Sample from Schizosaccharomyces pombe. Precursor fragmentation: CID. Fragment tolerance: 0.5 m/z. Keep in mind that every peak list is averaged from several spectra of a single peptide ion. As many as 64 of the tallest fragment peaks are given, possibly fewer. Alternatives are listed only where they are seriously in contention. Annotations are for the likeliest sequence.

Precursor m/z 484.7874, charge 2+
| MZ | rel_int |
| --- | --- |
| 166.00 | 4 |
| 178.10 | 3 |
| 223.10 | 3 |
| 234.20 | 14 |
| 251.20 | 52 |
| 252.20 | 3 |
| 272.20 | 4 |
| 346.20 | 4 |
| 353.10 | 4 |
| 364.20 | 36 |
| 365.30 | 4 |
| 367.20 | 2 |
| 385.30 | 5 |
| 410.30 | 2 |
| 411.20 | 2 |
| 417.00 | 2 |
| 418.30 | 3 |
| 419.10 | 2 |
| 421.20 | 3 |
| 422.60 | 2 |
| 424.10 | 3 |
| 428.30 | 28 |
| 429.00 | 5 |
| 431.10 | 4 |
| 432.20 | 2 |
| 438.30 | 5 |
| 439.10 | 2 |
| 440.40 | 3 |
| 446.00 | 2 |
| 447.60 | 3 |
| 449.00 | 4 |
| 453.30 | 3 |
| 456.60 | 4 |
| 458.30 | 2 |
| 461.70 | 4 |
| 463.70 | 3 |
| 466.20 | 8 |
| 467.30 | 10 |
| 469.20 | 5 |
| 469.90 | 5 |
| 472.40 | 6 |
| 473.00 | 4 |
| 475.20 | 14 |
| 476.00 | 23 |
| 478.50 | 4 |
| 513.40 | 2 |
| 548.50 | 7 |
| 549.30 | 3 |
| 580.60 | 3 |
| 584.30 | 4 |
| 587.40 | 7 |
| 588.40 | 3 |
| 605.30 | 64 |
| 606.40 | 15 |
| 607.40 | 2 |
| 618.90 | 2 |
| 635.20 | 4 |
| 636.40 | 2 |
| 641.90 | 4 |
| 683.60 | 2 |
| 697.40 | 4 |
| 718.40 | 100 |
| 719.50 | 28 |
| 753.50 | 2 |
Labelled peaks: 272.20 is y2 | 385.30 is y3 | 605.30 is y5 | 718.40 is y6 | 428.30 is y7(2+) | 251.20 is b2 | 364.20 is b3 | 421.20 is b4 | 584.30 is b5 | 697.40 is b6 | 367.20 is y3-18 | 346.20 is b3-18 | 223.10 is a2 | 476.00 is precursor-18(2+) | 365.30 is b3+i | 606.40 is y5+i | 719.50 is y6+i
Candidate peptides:
1) IHIGYIPR [high]
Matched intensity: 67%; Source protein: GTP cyclohydrolase 1 (SPAC17A5.13, O13774); Location: 136-143; Organism: Schizosaccharomyces pombe